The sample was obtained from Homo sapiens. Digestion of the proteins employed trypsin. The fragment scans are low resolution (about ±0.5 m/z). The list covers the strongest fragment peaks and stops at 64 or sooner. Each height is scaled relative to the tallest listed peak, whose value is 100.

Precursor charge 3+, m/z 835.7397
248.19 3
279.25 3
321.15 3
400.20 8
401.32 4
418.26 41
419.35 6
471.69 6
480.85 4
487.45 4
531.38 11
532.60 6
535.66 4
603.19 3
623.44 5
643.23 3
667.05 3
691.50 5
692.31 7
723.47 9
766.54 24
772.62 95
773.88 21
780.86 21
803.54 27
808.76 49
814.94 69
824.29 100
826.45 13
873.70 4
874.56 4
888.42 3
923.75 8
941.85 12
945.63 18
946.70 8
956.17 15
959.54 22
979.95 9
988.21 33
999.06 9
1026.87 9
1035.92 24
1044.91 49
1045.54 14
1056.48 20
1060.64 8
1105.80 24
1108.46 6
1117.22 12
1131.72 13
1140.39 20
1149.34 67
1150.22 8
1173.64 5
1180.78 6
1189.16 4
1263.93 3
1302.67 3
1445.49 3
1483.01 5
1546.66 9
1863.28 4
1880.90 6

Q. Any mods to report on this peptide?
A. Yes, modified as follows: oxidation on M11.

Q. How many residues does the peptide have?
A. 23 residues.

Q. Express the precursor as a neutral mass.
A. 2504.197 Da; that is (m/z − 1.00728) times 3.

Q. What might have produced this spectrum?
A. AHSVNNHAKPM(ox)EIDGEVEIPSSK
ID confidence: near certain, 99%
Other contenders: none found

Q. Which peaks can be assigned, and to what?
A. 321.15 = y3; 400.20 = y4-18; 418.26 = y4; 419.35 = y4 13C; 531.38 = y5; 623.44 = b6; 667.05 = b12(2+); 723.47 = b13(2+); 766.54 = y21(3+); 773.88 = y14(2+); 780.86 = b14(2+); 803.54 = a8; 873.70 = y16(2+); 888.42 = y8; 923.75 = b17(2+); 941.85 = y17(2+); 945.63 = y9; 946.70 = y9 13C; 959.54 = b9; 988.21 = b18(2+); 999.06 = y18(2+); 1035.92 = b19-18(2+) or b19-17(2+); 1044.91 = b19(2+); 1056.48 = b10 or y19(2+); 1060.64 = y10; 1105.80 = y20(2+); 1140.39 = y21-18(2+); 1149.34 = y21(2+); 1173.64 = y11; 1302.67 = y12; 1546.66 = y14

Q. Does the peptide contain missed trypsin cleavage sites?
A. No, none.

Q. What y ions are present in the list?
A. y3, y4, y5, y8, y9, y10, y11, y12, y14, y16, y17, y18, y20 and y21.

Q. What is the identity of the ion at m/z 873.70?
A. At m/z 873.70 the ion is y16(2+), which denotes the last 16 residues (AKPMEIDGEVEIPSSK), charge 2+.